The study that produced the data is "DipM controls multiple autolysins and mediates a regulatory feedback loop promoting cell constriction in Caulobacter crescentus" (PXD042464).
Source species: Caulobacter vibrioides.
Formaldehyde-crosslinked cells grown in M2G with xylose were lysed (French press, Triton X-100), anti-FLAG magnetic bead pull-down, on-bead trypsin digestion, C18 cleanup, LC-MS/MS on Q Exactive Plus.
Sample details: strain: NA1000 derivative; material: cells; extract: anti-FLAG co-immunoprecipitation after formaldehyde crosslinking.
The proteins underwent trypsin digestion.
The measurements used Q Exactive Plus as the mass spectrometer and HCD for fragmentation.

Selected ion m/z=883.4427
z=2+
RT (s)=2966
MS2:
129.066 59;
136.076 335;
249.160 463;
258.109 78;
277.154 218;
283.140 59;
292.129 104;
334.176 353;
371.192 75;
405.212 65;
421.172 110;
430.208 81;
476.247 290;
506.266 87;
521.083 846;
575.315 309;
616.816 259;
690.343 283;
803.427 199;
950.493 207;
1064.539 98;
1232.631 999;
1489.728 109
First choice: LYGAEPANFLDVGGGASK (99%)
PTMs: none | Theoretical neutral mass: 1764.8683 Da | Explained intensity: 82% | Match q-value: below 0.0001 | From protein: Succinate--CoA ligase [ADP-forming] subunit beta (sucC, B8GYZ1) | Residues: 288-305 | Species: Caulobacter vibrioides | Neutral mass: 1764.871 Da | Order taken from the database: L1-Y2, P6-A7, G13-K18
Ions assigned: [(129.066, "int. GA"), (136.076, "imm. Y"), (249.160, "a2"), (258.109, "int. GAE"), (277.154, "b2"), (283.140, "int. PAN"), (292.129, "int. YGA"), (334.176, "b3"), (405.212, "b4"), (421.172, "int. YGAE"), (430.208, "int. PANF"), (476.247, "y6"), (575.315, "y7"), (616.816, "y13(2+)"), (690.343, "y8"), (803.427, "y9"), (950.493, "y10"), (1064.539, "y11"), (1232.631, "y13"), (1489.728, "y16")]